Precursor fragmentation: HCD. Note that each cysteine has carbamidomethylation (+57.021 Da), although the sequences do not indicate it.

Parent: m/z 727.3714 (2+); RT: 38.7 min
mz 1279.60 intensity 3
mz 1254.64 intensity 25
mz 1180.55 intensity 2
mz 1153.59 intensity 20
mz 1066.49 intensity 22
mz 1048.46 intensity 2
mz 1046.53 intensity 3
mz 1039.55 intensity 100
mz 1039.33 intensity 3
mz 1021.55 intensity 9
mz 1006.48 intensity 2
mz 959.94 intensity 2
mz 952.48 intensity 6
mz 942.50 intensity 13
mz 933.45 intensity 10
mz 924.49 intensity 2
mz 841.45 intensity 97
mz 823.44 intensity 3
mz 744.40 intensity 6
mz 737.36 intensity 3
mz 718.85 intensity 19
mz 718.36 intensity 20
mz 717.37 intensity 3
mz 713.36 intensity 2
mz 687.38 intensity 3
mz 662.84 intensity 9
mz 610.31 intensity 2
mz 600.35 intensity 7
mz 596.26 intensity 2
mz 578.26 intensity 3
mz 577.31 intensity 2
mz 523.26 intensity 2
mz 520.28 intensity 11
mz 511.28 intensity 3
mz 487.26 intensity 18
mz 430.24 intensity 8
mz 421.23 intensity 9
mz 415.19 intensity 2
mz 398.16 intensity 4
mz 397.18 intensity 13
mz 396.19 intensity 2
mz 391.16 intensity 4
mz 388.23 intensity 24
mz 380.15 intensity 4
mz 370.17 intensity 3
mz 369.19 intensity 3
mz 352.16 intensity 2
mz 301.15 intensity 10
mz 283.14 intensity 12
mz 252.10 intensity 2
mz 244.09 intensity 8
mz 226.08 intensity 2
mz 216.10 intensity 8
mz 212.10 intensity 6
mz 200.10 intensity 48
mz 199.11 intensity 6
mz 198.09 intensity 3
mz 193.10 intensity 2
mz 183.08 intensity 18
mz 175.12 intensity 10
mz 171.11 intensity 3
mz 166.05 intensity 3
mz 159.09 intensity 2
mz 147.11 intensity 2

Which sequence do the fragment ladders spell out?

With a charge of 2+, the precursor at m/z 727.3714 amounts to 1452.728 Da as a neutral molecule.

y ions in order from the C-terminus, measured from water plus a proton (19.018):
y1 147.11: +128.09 = K
y3 430.24: +283.13 = a gap (could be P + W, in either order)
y4 487.26: +57.02 = G
y5 600.35: +113.09 = L/I
y6 687.38: +87.03 = S
y7 744.40: +57.02 = G
y8 841.45: +97.05 = P
y9 942.50: +101.05 = T
y10 1039.55: +97.05 = P
y11 1153.59: +114.04 = N
y12 1254.64: +101.05 = T
Final y -> MH+: 199.10 = a gap (could be A + Q, in either order)

b ions: N-terminus first, starting mass one proton (1.007):
b2 200.10: +199.09 = a gap (could be A + Q, in either order)
b3 301.15: +101.05 = T
b4 415.19: +114.04 = N

So far the sequence reads (199.09 Da)TNPTPGSLG(283.13 Da)K, with masses in place of the unread parts. Read L as L or I.

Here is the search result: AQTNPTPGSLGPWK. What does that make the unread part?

AQ accounts for the 199.09 gap (calc. 199.096).
PW accounts for the 283.13 gap (calc. 283.132).
The whole peptide comes to 1452.736 Da, against 1452.728 measured.

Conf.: 99%
Peak assignments: {"147.11": "y1", "159.09": "immonium W", "171.11": "internal LG", "183.08": "b2-17", "198.09": "internal TN-18", "199.11": "internal PT", "200.10": "b2", "212.10": "internal NP", "216.10": "internal TN", "283.14": "b3-18", "301.15": "b3", "397.18": "b4-18", "398.16": "b4-17", "415.19": "b4", "421.23": "y8^2+", "430.24": "y3", "487.26": "y4", "511.28": "y10-18^2+", "520.28": "y10^2+", "596.26": "b6-17", "600.35": "y5", "687.38": "y6", "744.40": "y7", "823.44": "y8-18", "841.45": "y8", "924.49": "y9-18", "942.50": "y9", "1006.48": "b11-18", "1021.55": "y10-18", "1039.55": "y10", "1153.59": "y11", "1254.64": "y12"}